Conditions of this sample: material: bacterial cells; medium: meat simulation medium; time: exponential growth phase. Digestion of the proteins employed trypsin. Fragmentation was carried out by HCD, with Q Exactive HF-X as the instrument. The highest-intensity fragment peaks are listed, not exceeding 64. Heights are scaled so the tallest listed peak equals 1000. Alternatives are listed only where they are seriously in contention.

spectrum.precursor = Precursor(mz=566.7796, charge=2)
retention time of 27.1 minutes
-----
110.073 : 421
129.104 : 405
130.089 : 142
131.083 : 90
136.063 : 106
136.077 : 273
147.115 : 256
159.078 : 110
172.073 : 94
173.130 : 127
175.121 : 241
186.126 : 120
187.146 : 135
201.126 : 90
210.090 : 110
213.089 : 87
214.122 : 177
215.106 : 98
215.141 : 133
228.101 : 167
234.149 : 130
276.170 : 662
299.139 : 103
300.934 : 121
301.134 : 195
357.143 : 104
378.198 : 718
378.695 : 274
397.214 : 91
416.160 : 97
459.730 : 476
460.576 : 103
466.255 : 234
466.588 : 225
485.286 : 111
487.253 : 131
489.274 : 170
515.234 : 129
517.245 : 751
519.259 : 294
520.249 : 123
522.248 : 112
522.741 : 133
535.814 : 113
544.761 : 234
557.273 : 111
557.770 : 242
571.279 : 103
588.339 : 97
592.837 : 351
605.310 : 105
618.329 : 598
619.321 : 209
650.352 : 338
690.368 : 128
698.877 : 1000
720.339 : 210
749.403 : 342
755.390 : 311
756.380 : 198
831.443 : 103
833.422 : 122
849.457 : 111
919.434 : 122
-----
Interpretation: VN[Deamidated]YHVENTR (confident)
Elemental formula: C48H73N15O17
Calculated mass: 1131.5309 Da
Error: +12.1 ppm
Bond coverage: 7 of 8
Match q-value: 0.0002
Protein match: DNA-directed RNA polymerase subunit alpha (rpoA, A0AB35G077)
Residues: 176-184
Organism: Leuconostoc gelidum
Order taken from the database: E6-N7
Fragment matches:
-----
110.073 : 421 [immonium H]
129.104 : 405 [?]
130.089 : 142 [?]
131.083 : 90 [?]
136.063 : 106 [?]
136.077 : 273 [immonium Y]
147.115 : 256 [?]
159.078 : 110 [?]
172.073 : 94 [?]
173.130 : 127 [?]
175.121 : 241 [y1]
186.126 : 120 [?]
187.146 : 135 [?]
201.126 : 90 [?]
210.090 : 110 [?]
213.089 : 87 [?]
214.122 : 177 [?]
215.106 : 98 [b2]
215.141 : 133 [?]
228.101 : 167 [?]
234.149 : 130 [?]
276.170 : 662 [y2]
299.139 : 103 [b5-17^2]
300.934 : 121 [?]
301.134 : 195 [?]
357.143 : 104 [?]
378.198 : 718 [y6^2]
378.695 : 274 [?]
397.214 : 91 [?]
416.160 : 97 [internal N[Deamidated]YH]
459.730 : 476 [y7^2]
460.576 : 103 [?]
466.255 : 234 [?]
466.588 : 225 [?]
485.286 : 111 [?]
487.253 : 131 [?]
489.274 : 170 [?]
515.234 : 129 [b4]
517.245 : 751 [y8^2]
519.259 : 294 [y4]
520.249 : 123 [?]
522.248 : 112 [?]
522.741 : 133 [?]
535.814 : 113 [?]
544.761 : 234 [?]
557.273 : 111 [?]
557.770 : 242 [p-18^2]
571.279 : 103 [?]
588.339 : 97 [?]
592.837 : 351 [?]
605.310 : 105 [?]
618.329 : 598 [y5]
619.321 : 209 [?]
650.352 : 338 [?]
690.368 : 128 [?]
698.877 : 1000 [?]
720.339 : 210 [?]
749.403 : 342 [?]
755.390 : 311 [y6]
756.380 : 198 [?]
831.443 : 103 [?]
833.422 : 122 [?]
849.457 : 111 [?]
919.434 : 122 [?]
-----